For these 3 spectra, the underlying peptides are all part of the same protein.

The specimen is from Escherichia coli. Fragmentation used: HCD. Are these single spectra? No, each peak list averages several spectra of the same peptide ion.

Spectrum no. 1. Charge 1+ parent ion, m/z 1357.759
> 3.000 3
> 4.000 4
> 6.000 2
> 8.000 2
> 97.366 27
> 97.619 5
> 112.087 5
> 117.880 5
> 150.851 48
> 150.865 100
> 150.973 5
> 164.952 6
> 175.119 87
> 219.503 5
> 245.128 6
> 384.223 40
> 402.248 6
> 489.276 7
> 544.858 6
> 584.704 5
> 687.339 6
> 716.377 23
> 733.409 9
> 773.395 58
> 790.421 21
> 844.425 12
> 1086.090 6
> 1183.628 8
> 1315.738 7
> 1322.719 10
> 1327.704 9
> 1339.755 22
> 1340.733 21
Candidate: ALQAIAGPFSQVR
Chance of being right: 0.99
Lower-ranked matches: none
Interpreted peaks: 175.119 is y1, 402.248 is y3, 489.276 is y4, 733.409 is y6, 790.421 is y7, 384.223 is b4, 1183.628 is b12, 716.377 is y6-NH3, 773.395 is y7-NH3, 844.425 is y8-NH3, 1339.755 is p-H2O, 1340.733 is p-NH3, 245.128 is int(PF), 112.087 is Imm-R-NH3

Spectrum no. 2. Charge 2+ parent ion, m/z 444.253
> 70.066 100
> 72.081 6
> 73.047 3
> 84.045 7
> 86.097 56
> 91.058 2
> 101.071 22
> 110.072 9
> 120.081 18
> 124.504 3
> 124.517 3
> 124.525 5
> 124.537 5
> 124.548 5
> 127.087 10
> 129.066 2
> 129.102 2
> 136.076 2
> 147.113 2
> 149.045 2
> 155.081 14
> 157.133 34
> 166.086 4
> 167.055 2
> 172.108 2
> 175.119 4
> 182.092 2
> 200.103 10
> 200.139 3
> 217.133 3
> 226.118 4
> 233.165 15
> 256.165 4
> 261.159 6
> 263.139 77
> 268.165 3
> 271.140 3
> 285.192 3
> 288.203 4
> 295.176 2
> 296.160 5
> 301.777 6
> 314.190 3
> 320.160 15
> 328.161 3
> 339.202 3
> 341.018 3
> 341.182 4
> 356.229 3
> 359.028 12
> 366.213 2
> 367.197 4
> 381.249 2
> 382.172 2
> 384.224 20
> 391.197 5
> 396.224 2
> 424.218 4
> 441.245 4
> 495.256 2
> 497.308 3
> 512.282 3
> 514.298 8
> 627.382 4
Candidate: ALQAIAGPF
Chance of being right: 0.99
Lower-ranked matches: none
Interpreted peaks: 166.086 is y1, 263.139 is y2, 320.160 is y3, 391.197 is y4, 384.224 is b4, 497.308 is b5, 295.176 is b3-H2O, 296.160 is b3-NH3, 366.213 is b4-H2O, 367.197 is b4-NH3, 157.133 is a2, 285.192 is a3, 356.229 is a4, 127.087 is int(GP-CO), 129.066 is int(AG), 155.081 is int(GP), 172.108 is int(QA-CO), 200.103 is int(QA), 226.118 is int(AGP), 256.165 is int(AIA), 339.202 is int(IAGP), 70.066 is Imm-P, 84.045 is Imm-Q-NH3, 86.097 is Imm-L/I, 101.071 is Imm-Q, 120.081 is Imm-F

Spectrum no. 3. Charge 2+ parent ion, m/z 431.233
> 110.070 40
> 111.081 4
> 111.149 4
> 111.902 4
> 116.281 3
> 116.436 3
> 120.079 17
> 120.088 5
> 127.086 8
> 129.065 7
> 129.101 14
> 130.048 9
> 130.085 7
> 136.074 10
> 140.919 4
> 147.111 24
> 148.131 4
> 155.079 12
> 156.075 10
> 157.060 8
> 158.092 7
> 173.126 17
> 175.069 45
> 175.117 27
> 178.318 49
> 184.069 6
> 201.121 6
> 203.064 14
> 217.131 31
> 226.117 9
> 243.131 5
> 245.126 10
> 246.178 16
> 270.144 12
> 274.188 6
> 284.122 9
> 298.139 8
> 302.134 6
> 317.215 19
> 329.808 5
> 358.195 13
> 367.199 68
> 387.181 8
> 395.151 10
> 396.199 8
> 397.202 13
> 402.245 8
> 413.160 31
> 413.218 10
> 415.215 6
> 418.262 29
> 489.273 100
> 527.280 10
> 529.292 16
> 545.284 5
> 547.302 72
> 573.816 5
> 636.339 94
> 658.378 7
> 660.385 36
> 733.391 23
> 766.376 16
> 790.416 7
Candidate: AGPFSQVR
Chance of being right: 0.99
Lower-ranked matches: none
Interpreted peaks: 175.117 is y1, 274.188 is y2, 402.245 is y3, 489.273 is y4, 636.339 is y5, 733.391 is y6, 367.199 is y6++, 790.416 is y7, 129.065 is b2, 226.117 is b3, 158.092 is y1-NH3, 358.195 is y6-H2O++, 120.079 is Imm-F

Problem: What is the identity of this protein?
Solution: KHG/KDPG aldolase (eda, P0A955).

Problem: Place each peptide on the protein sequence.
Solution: ALQAIAGPF (145-153), ALQAIAGPFSQVR (145-157), AGPFSQVR (150-157).

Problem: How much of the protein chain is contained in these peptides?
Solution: Covered residues: 13/213 (6%).